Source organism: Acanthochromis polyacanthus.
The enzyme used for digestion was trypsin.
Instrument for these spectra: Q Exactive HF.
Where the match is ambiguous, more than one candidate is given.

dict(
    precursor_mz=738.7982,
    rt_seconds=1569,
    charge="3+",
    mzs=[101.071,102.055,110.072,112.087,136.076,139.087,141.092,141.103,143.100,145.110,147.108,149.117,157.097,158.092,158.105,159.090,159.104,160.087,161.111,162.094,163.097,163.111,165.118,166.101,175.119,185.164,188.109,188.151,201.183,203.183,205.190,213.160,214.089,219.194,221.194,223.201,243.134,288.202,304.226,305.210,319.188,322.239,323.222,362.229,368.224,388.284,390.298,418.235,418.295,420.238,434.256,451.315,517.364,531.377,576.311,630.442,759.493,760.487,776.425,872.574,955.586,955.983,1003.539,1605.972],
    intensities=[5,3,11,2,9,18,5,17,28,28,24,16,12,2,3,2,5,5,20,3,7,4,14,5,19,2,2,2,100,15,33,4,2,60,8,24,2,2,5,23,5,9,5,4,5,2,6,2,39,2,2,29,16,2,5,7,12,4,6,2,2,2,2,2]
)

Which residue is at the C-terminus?
The residue is lysine (K).

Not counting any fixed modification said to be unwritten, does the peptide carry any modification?
Yes. Present: an iTRAQ 8-plex tag on the N-terminus, an iTRAQ 8-plex tag on K11 and an iTRAQ 8-plex tag on K12.

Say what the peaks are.
451.315: y(1) +K[iTRAQ8plex]; 418.295: b(1) +[iTRAQ8plex]-L; 517.364: b(2) +V; 630.442: b(3) +L; 759.493: b(4) +E; 872.574: b(5) +L; 390.298: a(1); 102.055: imm(E); 305.210: tag ion

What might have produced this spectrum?
[iTRAQ8plex]-LVLELSGESVK[iTRAQ8plex]K[iTRAQ8plex]
How sure: 99%
Lower-ranked matches: -

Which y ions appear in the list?
y1.

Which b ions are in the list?
b1, b2, b3, b4 and b5.

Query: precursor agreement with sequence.
The calculated value is m/z 738.7994, and the resulting error is -1.6 ppm.

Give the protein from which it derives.
NADH dehydrogenase [ubiquinone] iron-sulfur protein 2, mitochondrial (A0A3Q1FHL1), residues 100 to 111 (shared; other genes: 1).